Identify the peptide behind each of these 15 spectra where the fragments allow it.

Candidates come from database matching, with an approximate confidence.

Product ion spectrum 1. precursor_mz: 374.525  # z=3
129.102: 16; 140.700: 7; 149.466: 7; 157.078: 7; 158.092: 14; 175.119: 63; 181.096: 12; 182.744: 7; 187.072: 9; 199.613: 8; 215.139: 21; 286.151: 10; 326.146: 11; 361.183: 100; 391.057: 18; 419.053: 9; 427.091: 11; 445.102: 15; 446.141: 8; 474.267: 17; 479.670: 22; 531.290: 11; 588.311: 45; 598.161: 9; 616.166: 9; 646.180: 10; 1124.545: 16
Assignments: y(1)-NH3 at 158.092, y(1) at 175.119, y(3)^2 at 181.096, EG internal at 187.072, y(5)-NH3^2 at 286.151, y(3) at 361.183, y(5) at 588.311
Peptide call: KFEEINEGR (confidence 80%); or KFEENIEGR (confidence 5%)
These differ by one swap of neighbours.

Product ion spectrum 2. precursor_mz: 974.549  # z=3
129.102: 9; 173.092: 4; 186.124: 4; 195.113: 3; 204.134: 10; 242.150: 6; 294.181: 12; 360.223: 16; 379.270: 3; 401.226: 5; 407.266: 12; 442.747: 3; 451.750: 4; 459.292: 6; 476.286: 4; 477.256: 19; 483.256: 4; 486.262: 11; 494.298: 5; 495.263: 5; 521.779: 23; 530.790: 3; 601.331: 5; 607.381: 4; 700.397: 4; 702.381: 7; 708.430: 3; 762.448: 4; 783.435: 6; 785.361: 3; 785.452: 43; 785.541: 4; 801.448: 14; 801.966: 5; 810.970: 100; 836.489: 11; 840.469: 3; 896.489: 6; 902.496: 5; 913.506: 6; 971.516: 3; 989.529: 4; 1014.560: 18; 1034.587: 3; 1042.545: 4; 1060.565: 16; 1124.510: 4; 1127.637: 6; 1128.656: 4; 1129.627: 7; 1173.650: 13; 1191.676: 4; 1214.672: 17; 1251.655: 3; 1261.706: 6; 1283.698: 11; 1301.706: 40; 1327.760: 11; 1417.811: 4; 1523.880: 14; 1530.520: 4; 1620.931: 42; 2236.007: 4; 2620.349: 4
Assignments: y(1)-H2O at 129.102, b(2) at 173.092, y(2)-H2O at 186.124, PP internal at 195.113, y(2) at 204.134, LQ internal at 242.150, y(6)^2 at 294.181, y(4) at 360.223, b(9)^2 at 401.226, PPVL internal at 407.266, b(10)-H2O^2 at 442.747, b(10)^2 at 451.750, y(5) at 459.292, PTQVG internal at 483.256, b(11)-H2O^2 at 486.262, PPVLS internal at 494.298, b(11)^2 at 495.263, b(12)-H2O^2 at 521.779, b(12)^2 at 530.790, b(7) at 601.331, PPVLSL internal at 607.381, b(8) at 702.381, y(15)^2 at 762.448, b(9)-H2O at 783.435, y(8) at 785.452, b(9) at 801.448, y(16)-H2O^2 at 801.966, y(16)^2 at 810.970, y(9)-NH3 at 896.489, b(10) at 902.496, y(9) at 913.506, b(11)-H2O at 971.516, b(11) at 989.529, y(10) at 1014.560, b(12)-H2O at 1042.545, b(12) at 1060.565, y(11) at 1127.637, b(13) at 1173.650, y(12) at 1214.672, b(14)-H2O at 1283.698, b(14) at 1301.706, y(13) at 1327.760, y(15) at 1523.880, y(16) at 1620.931
Peptide call: TAGKTAATVTSALQPPVLSLTQPTQVGVGK (confidence 99%)
Mods: none
Bonds covered: 20 of 29
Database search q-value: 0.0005
Protein match: Transcription initiation factor TFIID subunit 4 (TAF4, O00268)

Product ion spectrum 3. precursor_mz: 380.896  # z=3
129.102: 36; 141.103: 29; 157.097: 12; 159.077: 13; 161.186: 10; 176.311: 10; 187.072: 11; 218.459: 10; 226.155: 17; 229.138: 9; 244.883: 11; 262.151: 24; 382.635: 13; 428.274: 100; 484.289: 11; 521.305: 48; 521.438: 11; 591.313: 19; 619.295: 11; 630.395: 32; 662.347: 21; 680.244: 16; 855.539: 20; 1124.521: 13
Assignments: a(2) at 129.102, b(2) at 157.097, GE-CO internal at 159.077, GE internal at 187.072, PK internal at 226.155, y(7)^2 at 428.274, DVIR internal at 484.289, y(9)^2 at 521.305, y(5) at 630.395, y(7) at 855.539
Peptide call: VGEPKDVIRK (confidence 90%)
Mods: none
Bonds covered: 4 of 9
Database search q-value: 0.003
Protein match: Cytoskeleton-associated protein 5 (CKAP5, Q14008)

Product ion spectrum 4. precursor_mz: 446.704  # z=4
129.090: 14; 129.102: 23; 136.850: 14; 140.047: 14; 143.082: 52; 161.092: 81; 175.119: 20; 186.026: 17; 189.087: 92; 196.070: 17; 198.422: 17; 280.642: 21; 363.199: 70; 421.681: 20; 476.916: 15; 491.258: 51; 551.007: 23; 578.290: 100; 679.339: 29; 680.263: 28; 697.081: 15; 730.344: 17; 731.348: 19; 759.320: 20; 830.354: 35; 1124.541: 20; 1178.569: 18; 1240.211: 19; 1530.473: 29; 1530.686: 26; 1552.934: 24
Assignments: a(2) at 161.092, y(1) at 175.119, b(2) at 189.087, y(5)-H2O^2 at 280.642, y(3) at 363.199, b(8)-H2O^2 at 421.681, y(4) at 491.258, y(5) at 578.290, y(6) at 679.339
Peptide call: STPKEDDSSASTSQSTR (confidence 90%)
Mods: none
Bonds covered: 6 of 16
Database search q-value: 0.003
Protein match: Eukaryotic translation initiation factor 4B (EIF4B, P23588)

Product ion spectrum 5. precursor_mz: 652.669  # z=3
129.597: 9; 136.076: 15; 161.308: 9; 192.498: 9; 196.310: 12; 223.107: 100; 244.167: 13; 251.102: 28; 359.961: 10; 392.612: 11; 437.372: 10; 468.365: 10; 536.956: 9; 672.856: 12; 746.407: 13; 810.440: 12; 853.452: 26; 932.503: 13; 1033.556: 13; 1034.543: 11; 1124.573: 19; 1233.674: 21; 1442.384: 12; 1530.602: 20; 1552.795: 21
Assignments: Y immonium at 136.076, a(2) at 223.107, y(2) at 244.167, b(2) at 251.102, y(13)-NH3^2 at 672.856, y(7) at 746.407, y(17)^2 at 853.452, y(9) at 932.503, y(10) at 1033.556, y(12) at 1233.674
Peptide call: SYSGSIQSLTSVGSKETPK (confidence 90%)
Mods: none
Bonds covered: 6 of 18
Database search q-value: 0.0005
Protein match: Rho GTPase-activating protein 42 (ARHGAP42, A6NI28)

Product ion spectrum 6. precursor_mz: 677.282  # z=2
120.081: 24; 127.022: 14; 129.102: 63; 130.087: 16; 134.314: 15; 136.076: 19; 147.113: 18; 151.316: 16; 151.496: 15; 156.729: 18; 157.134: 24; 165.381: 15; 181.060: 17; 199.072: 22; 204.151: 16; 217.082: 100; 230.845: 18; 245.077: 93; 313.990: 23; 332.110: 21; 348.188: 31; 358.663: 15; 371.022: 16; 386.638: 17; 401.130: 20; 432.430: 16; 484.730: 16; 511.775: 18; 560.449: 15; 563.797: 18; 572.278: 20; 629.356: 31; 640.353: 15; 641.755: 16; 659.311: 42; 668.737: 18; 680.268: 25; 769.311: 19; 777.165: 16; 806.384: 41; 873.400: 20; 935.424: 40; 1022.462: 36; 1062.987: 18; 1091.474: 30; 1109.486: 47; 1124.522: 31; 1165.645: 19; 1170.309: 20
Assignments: F immonium at 120.081, y(1)-H2O at 129.102, y(1)-NH3 at 130.087, y(1) at 147.113, a(2) at 217.082, b(2) at 245.077, b(3) at 332.110, y(3) at 348.188, b(4)-H2O at 401.130, y(5) at 572.278, y(6) at 659.311, y(7) at 806.384, y(8) at 935.424, y(9) at 1022.462, y(10)-H2O at 1091.474, y(10) at 1109.486
Peptide call: DESSEFSSHSNK (confidence 99%)
Mods: none
Bonds covered: 8 of 11
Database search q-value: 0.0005
Protein match: PAX3- and PAX7-binding protein 1 (PAXBP1, Q9Y5B6)

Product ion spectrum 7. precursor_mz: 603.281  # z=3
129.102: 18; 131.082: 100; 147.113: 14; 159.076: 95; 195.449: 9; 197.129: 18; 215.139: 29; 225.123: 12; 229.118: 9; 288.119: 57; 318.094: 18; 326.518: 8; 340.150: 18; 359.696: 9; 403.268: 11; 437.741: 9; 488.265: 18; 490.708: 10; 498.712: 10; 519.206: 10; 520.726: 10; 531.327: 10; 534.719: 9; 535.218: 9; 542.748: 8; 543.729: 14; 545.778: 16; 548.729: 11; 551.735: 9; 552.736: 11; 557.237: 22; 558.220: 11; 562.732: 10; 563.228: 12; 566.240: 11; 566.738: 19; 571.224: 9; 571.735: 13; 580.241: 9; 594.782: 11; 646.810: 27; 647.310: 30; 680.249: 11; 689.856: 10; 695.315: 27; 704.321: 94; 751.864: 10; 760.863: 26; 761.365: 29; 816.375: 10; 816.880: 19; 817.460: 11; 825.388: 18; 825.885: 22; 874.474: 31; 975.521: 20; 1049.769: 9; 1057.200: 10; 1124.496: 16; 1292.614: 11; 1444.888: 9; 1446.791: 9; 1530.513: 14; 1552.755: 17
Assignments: y(1)-H2O at 129.102, a(2) at 131.082, y(1) at 147.113, b(2) at 159.076, ID internal at 229.118, b(3) at 288.119, DSD internal at 318.094, y(3) at 403.268, y(9)^2 at 437.741, y(10)^2 at 488.265, y(4) at 531.327, y(11)^2 at 545.778, y(12)-NH3^2 at 594.782, y(13)^2 at 646.810, y(13)^2 13C at 647.310, y(14)-H2O^2 at 695.315, y(14)^2 at 704.321, y(15)-H2O^2 at 751.864, y(15)^2 at 760.863, y(15)^2 13C at 761.365, y(16)-H2O^2 at 816.375, y(16)-H2O^2 13C at 816.880, y(8) at 817.460, y(16)^2 at 825.388, y(16)^2 13C at 825.885, y(9) at 874.474, y(10) at 975.521, y(13) at 1292.614
Peptide call: SAEIDSDDTGGSAAQKQK (confidence 99%)
Mods: none
Bonds covered: 11 of 17
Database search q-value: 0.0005
Protein match: Kinesin-1 heavy chain (KIF5B, P33176)

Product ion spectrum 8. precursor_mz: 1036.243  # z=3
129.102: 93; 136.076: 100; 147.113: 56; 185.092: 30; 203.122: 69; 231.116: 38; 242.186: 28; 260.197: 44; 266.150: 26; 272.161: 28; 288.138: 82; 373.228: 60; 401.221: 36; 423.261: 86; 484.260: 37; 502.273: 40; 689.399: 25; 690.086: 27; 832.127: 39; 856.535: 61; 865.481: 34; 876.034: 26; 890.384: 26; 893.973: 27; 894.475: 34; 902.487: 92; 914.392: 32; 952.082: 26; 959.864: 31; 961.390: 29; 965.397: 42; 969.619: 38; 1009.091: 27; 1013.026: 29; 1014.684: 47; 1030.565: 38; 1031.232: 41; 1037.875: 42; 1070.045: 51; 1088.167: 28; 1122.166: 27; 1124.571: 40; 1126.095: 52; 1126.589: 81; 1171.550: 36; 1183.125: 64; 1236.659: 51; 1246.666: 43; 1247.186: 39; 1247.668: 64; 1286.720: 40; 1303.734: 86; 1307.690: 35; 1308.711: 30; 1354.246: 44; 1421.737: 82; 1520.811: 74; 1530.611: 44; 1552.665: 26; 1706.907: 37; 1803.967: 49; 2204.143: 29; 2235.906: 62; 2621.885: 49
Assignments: y(1)-H2O at 129.102, Y immonium at 136.076, y(1) at 147.113, PS internal at 185.092, a(2) at 203.122, b(2) at 231.116, y(2)-H2O at 242.186, y(2) at 260.197, GIT internal at 272.161, b(3) at 288.138, a(4) at 373.228, b(4) at 401.221, y(3) at 423.261, b(5)-H2O at 484.260, b(5) at 502.273, b(8) at 856.535, y(7) at 865.481, y(16)-NH3^2 at 893.973, y(16)-NH3^2 13C at 894.475, y(16)^2 at 902.487, b(9) at 969.619, precursor-NH3^3 at 1030.565, y(20)^2 at 1126.095, y(20)^2 13C at 1126.589, y(10) at 1236.659, y(22)^2 at 1246.666, b(12)-NH3 at 1286.720, b(12) at 1303.734, y(11) at 1307.690, y(12) at 1421.737, y(13) at 1520.811, y(15) at 1706.907, y(16) at 1803.967
Peptide call: MVGITLKLINGYPSVVNAENKNTQVYLK (confidence 90%)
Mods: none
Bonds covered: 17 of 27
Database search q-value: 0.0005
Protein match: PAX3- and PAX7-binding protein 1 (PAXBP1, Q9Y5B6)

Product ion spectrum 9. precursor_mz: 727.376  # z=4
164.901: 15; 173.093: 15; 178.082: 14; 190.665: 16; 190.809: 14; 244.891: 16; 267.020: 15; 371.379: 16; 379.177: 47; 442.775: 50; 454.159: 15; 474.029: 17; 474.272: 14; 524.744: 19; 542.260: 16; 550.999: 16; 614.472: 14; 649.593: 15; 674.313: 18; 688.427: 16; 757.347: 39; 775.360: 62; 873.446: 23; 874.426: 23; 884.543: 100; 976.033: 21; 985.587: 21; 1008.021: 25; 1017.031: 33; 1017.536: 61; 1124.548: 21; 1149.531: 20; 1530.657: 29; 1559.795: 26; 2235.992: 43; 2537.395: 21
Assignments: b(7)-H2O^2 at 379.177, y(8)^2 at 442.775, PFKT internal at 474.272, b(5)-H2O at 542.260, b(6) at 674.313, y(6) at 688.427, b(7)-H2O at 757.347, b(7) at 775.360, b(8) at 874.426, y(8) at 884.543, y(9) at 985.587, y(18)-H2O^2 at 1008.021, y(18)^2 at 1017.031, y(18)^2 13C at 1017.536, y(14) at 1559.795
Peptide call: SQKTDNTVPFKTPSNEM(ox)TPVTIDLVK (confidence 90%)
Mods: oxidation on M17
Bonds covered: 7 of 25
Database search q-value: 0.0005
Protein match: PAX3- and PAX7-binding protein 1 (PAXBP1, Q9Y5B6)

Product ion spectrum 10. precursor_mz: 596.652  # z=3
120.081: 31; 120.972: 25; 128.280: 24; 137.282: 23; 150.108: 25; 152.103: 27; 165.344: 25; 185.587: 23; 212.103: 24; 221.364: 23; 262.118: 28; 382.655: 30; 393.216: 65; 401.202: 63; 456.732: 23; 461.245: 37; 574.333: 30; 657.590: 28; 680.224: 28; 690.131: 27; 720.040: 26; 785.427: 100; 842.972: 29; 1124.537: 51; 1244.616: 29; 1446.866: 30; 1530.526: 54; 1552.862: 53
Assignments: F immonium at 120.081, b(2) at 262.118, y(7)^2 at 393.216, y(4) at 461.245, y(5) at 574.333, y(7) at 785.427
Peptide call: FNPIM(ox)VTLAPNIQTGR (confidence 90%)
Mods: oxidation on M5
Bonds covered: 4 of 15
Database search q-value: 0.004
Protein match: TGF-beta-activated kinase 1 and MAP3K7-binding protein 2 (TAB2, Q9NYJ8)

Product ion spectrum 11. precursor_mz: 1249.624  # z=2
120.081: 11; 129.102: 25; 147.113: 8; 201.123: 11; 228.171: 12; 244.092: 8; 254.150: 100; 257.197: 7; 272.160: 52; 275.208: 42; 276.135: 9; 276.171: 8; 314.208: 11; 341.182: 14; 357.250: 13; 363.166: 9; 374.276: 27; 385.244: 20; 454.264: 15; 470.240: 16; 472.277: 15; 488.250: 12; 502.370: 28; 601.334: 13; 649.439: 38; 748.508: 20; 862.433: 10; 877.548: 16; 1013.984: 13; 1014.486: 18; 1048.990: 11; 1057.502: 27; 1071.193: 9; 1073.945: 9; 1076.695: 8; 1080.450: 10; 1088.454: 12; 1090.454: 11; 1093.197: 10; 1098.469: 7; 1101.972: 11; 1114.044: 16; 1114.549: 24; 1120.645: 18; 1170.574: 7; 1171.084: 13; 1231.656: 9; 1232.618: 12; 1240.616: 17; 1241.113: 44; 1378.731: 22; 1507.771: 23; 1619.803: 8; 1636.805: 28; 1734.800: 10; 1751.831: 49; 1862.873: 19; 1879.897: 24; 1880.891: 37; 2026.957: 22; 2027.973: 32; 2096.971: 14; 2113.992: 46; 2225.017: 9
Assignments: F immonium at 120.081, y(1)-H2O at 129.102, y(1) at 147.113, SL internal at 201.123, KV internal at 228.171, QD internal at 244.092, b(3)-H2O at 254.150, y(2)-H2O at 257.197, b(3) at 272.160, y(2) at 275.208, FQ internal at 276.135, FK internal at 276.171, SLL internal at 314.208, y(3)-NH3 at 357.250, SFQ internal at 363.166, y(3) at 374.276, b(4) at 385.244, b(5)-H2O at 454.264, b(5) at 472.277, y(4) at 502.370, b(6)-H2O at 601.334, y(5) at 649.439, y(6) at 748.508, b(8) at 862.433, y(7) at 877.548, y(16)^2 at 1013.984, y(16)^2 13C at 1014.486, y(17)-NH3^2 at 1048.990, y(17)^2 at 1057.502, y(18)^2 at 1114.044, y(18)^2 13C at 1114.549, y(9) at 1120.645, y(19)^2 at 1170.574, y(19)^2 13C at 1171.084, y(10)-H2O at 1231.656, precursor-H2O^2 at 1240.616, precursor-NH3^2 at 1241.113, y(11) at 1378.731, y(12) at 1507.771, y(13) at 1636.805, y(14)-NH3 at 1734.800, y(14) at 1751.831, y(15)-NH3 at 1862.873, y(15) at 1879.897, y(15) 13C at 1880.891, y(16) at 2026.957, y(16) 13C at 2027.973, y(17)-NH3 at 2096.971, y(17) at 2113.992
Peptide call: ASLLSFQDEEEENEEVFKVKK (confidence 99%)
Mods: none
Bonds covered: 17 of 20
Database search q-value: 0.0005
Protein match: PAX3- and PAX7-binding protein 1 (PAXBP1, Q9Y5B6)

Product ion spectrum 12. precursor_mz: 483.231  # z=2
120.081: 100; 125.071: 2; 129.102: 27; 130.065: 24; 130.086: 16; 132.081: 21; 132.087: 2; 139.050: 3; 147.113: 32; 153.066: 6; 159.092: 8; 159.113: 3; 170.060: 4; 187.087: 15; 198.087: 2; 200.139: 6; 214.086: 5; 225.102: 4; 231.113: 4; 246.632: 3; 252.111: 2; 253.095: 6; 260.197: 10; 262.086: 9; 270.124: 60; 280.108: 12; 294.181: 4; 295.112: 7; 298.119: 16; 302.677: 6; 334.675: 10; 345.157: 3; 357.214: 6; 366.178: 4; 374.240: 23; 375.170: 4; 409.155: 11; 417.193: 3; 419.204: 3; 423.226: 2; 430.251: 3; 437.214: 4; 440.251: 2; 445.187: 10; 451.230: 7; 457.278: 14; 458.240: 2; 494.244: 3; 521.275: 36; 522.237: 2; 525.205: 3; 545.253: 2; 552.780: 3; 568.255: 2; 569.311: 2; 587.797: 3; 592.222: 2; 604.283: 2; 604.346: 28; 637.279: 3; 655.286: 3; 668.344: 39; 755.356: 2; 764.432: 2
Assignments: F immonium at 120.081, y(1)-H2O at 129.102, y(1)-NH3 at 130.086, y(1) at 147.113, W immonium at 159.092, y(2) at 260.197, M(ox)N internal at 262.086, a(2) at 270.124, b(2)-H2O at 280.108, FM(ox) internal at 295.112, b(2) at 298.119, y(5)-CH4SO^2 at 302.677, y(5)^2 at 334.675, y(3)-NH3 at 357.214, y(3) at 374.240, M(ox)NL internal at 375.170, FM(ox)N internal at 409.155, a(3) at 417.193, y(6)-NH3^2 at 419.204, b(3) at 445.187, precursor-CH4SO^2 at 451.230, y(4)-CH4SO at 457.278, y(4) at 521.275, FM(ox)NL internal at 522.237, b(4) at 592.222, y(5)-CH4SO at 604.346, y(5) at 668.344, b(6)-CH4SO at 755.356
Peptide call: (pyro)-QWFM(ox)NLK (confidence 98%)
Mods: cyclisation to pyroglutamate on the N-terminus and oxidation on M4
Bonds covered: 5 of 6
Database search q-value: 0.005
Protein match: PAX3- and PAX7-binding protein 1 (PAXBP1, Q9Y5B6)

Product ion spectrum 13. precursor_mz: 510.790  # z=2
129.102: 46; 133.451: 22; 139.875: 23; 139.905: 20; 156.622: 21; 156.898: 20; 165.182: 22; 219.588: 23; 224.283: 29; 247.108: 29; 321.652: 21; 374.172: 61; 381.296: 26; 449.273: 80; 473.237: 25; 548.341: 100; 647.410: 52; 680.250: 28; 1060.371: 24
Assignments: y(1)-H2O at 129.102, a(2) at 247.108, b(3) at 374.172, y(4) at 449.273, b(4) at 473.237, y(5) at 548.341, y(6) at 647.410
Peptide call: (pyro)-QYVVVSSKK (confidence 90%)
Mods: cyclisation to pyroglutamate on the N-terminus
Bonds covered: 3 of 8
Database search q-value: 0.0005
Protein match: Rho-associated protein kinase 1 (ROCK1, Q13464)

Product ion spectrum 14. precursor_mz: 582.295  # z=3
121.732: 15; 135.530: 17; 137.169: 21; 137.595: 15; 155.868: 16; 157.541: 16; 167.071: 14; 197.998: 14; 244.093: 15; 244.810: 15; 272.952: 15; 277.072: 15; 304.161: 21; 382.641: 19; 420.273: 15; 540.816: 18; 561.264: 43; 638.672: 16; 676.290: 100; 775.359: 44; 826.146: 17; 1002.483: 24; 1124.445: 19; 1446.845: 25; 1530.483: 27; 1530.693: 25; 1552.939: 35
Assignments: y(2) at 304.161, y(4) at 561.264, y(5) at 676.290, y(6) at 775.359, y(8) at 1002.483
Peptide call: ATTENLLNLVDQEER (confidence 90%)
Mods: none
Bonds covered: 5 of 14
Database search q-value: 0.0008
Protein match: TGF-beta-activated kinase 1 and MAP3K7-binding protein 3 (TAB3, Q8N5C8)

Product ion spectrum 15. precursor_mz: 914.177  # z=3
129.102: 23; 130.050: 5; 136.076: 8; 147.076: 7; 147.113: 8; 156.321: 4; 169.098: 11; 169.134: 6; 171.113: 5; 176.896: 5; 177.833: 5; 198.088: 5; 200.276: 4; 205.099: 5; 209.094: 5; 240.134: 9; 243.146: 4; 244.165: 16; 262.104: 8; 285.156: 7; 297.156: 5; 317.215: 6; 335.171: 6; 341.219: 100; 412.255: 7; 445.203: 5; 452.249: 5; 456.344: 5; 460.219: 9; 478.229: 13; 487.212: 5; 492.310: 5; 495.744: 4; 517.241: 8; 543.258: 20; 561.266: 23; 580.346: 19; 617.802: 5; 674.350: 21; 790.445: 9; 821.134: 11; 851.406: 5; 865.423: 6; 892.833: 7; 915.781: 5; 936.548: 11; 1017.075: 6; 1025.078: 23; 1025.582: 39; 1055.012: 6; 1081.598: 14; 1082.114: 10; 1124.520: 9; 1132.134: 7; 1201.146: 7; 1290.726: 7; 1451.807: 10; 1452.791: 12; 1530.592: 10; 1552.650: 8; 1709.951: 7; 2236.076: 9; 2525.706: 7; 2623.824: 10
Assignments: y(1)-H2O at 129.102, y(1) at 147.113, PA internal at 169.098, y(3)^2 at 171.113, b(2) at 209.094, PAA internal at 240.134, NK internal at 243.146, y(2) at 244.165, GLN internal at 285.156, y(3) at 341.219, y(4) at 412.255, b(5)-H2O at 460.219, b(5) at 478.229, b(6)-H2O at 561.266, y(6) at 580.346, b(7)-H2O at 674.350, y(16)^2 at 790.445, y(25)^3 at 821.134, y(10) at 936.548, y(21)^2 at 1025.078, y(21)^2 13C at 1025.582, y(23)^2 at 1132.134, y(15) at 1451.807
Peptide call: (pyro)-QPAPTTIGGLNKKPM(ox)SLASGLVPAAPPK (confidence 90%)
Mods: cyclisation to pyroglutamate on the N-terminus and oxidation on M15
Bonds covered: 12 of 27
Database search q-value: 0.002
Protein match: Microtubule-associated protein 4 (MAP4, P27816)

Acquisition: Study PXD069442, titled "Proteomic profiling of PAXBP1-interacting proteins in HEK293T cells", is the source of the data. organism=Homo sapiens. Coomassie-stained gel slices destained, reduced (DTT), alkylated (iodoacetamide), trypsin-digested overnight; peptides on Acclaim PepMap C18 nano-column, EASY-nLC 1200, Orbitrap Exploris 480 with FAIMS (CV -45 V), DDA, HCD NCE 29%. Conditions of this sample: strain: HEK293T; material: cells; extract: in-gel tryptic digest of gel slices. Digestion: trypsin. Peptides were fragmented with HCD.